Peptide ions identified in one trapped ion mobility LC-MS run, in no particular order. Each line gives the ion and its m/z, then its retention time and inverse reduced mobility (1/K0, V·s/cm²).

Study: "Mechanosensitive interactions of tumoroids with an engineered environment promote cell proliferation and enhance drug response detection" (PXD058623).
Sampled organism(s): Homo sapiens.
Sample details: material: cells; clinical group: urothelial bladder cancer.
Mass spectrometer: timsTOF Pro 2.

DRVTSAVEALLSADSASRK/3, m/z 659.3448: 35.0 min, 1/K0 0.905
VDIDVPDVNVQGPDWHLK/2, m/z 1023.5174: 33.4 min, 1/K0 1.153
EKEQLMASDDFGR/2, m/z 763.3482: 17.3 min, 1/K0 0.976
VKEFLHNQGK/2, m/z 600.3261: 7.5 min, 1/K0 0.857
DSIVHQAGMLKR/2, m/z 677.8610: 14.3 min, 1/K0 0.944
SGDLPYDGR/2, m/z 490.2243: 13.6 min, 1/K0 0.774
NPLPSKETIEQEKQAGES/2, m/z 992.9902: 13.2 min, 1/K0 1.109
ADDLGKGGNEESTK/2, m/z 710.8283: 5.8 min, 1/K0 0.942
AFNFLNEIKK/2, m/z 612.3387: 30.3 min, 1/K0 0.911
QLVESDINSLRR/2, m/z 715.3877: 18.7 min, 1/K0 0.989
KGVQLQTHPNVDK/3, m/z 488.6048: 8.7 min, 1/K0 0.756
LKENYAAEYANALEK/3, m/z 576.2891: 23.3 min, 1/K0 0.772
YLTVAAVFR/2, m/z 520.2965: 33.5 min, 1/K0 0.872
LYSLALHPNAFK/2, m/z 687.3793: 27.6 min, 1/K0 0.988
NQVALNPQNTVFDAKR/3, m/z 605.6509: 22.0 min, 1/K0 0.836
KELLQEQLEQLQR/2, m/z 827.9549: 27.0 min, 1/K0 1.023
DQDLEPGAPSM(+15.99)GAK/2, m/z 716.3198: 8.7 min, 1/K0 0.950
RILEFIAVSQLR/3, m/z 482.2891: 33.1 min, 1/K0 0.776
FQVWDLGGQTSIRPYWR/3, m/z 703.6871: 36.1 min, 1/K0 0.841
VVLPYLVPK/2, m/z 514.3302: 33.2 min, 1/K0 0.828
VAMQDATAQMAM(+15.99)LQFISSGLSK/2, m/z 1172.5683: 38.6 min, 1/K0 1.234
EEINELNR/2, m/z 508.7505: 12.4 min, 1/K0 0.805
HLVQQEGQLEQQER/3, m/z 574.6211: 10.6 min, 1/K0 0.828
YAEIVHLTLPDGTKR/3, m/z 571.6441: 26.1 min, 1/K0 0.815
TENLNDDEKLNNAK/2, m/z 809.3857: 9.3 min, 1/K0 1.043
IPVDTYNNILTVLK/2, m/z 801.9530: 38.7 min, 1/K0 1.046
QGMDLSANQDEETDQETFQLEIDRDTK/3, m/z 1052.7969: 30.3 min, 1/K0 1.102
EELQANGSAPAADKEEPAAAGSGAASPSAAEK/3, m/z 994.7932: 12.7 min, 1/K0 1.013
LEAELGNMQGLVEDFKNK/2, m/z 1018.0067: 34.5 min, 1/K0 1.159
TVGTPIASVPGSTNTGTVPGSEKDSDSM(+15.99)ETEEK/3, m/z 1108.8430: 19.7 min, 1/K0 1.061
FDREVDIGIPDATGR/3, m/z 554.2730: 25.6 min, 1/K0 0.824
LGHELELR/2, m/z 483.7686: 14.8 min, 1/K0 0.827